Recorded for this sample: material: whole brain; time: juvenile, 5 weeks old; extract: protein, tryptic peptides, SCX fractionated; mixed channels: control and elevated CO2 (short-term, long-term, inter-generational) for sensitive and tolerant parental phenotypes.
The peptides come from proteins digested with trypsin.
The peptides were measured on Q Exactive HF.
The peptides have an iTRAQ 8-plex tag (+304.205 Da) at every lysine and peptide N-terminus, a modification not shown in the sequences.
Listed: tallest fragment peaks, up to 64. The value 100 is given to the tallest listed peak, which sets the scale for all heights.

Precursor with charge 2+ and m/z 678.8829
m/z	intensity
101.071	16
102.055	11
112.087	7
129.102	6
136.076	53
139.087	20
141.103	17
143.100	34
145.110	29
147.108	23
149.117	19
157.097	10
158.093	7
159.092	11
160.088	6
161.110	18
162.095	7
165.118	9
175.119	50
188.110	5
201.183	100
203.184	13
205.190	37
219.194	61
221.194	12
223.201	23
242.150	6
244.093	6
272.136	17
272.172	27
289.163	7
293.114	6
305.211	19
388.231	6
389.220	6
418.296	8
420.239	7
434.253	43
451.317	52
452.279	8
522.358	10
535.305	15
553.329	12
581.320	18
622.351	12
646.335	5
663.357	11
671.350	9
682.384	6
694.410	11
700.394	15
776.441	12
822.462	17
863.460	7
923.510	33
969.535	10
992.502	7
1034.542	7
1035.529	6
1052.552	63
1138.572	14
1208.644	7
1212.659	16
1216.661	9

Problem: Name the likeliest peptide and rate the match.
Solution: EFLQFVNR, probability 99%

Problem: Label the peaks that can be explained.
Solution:
mz,ion
101.071,immonium Q
102.055,immonium E
112.087,immonium R-NH3
158.093,y1-NH3
175.119,y1
272.136,y2-NH3
289.163,y2
305.211,whole tag
388.231,y3
389.220,int(FLQ)
434.253,b1
535.305,y4
553.329,a2
581.320,b2
646.335,y5-NH3
663.357,y5
694.410,b3
776.441,y6
822.462,b4
923.510,y7
969.535,b5

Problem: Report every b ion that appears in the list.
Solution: b1, b2, b3, b4 and b5.

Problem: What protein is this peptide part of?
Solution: Aspartyl aminopeptidase (A0A3Q1FW35), residues 124 to 131; it is shared, with other genes numbering 3.